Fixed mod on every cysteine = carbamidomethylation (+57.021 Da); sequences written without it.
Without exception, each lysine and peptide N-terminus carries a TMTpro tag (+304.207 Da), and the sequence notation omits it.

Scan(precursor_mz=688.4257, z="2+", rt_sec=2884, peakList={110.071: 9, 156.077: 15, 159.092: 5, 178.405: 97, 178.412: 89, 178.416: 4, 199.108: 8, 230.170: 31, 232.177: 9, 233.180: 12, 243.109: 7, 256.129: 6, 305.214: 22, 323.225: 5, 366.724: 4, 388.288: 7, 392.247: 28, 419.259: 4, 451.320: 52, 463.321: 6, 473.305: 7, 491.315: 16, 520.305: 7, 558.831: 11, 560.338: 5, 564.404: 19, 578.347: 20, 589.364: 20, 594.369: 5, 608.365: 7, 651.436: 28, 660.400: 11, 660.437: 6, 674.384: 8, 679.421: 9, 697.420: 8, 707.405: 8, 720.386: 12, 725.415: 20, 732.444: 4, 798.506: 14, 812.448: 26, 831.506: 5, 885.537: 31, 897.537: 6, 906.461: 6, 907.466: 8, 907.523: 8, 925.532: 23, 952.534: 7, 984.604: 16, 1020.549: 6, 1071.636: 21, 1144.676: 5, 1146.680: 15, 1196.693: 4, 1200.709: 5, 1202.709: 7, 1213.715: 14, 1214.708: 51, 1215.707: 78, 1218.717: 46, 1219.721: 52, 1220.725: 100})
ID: SVSFSLK
Estimated confidence: 0.99
PTMs: only the fixed ones; Chemical formula: C51[13C]14H108N10[15N]4O17; Bonds covered: 6 of 6; Protein: Origin recognition complex subunit 2 (ORC2, Q13416); Organism: Homo sapiens; Measured neutral mass: 1374.837 Da
Interpreted peaks: 451.320 -> y1, 564.404 -> y2, 651.436 -> y3, 798.506 -> y4, 885.537 -> y5, 984.604 -> y6, 392.247 -> b1, 491.315 -> b2, 578.347 -> b3, 725.415 -> b4, 812.448 -> b5, 925.532 -> b6, 473.305 -> b2-H2O, 560.338 -> b3-H2O, 707.405 -> b4-H2O, 907.523 -> b6-H2O, 463.321 -> a2, 697.420 -> a4, 897.537 -> a6, 679.421 -> precursor-H2O^2, 305.214 -> intact tag

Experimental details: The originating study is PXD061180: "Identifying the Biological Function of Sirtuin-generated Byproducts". The material is from Homo sapiens. Digest: trypsin. The instrument in this experiment was Orbitrap Fusion Lumos; ions were fragmented by HCD.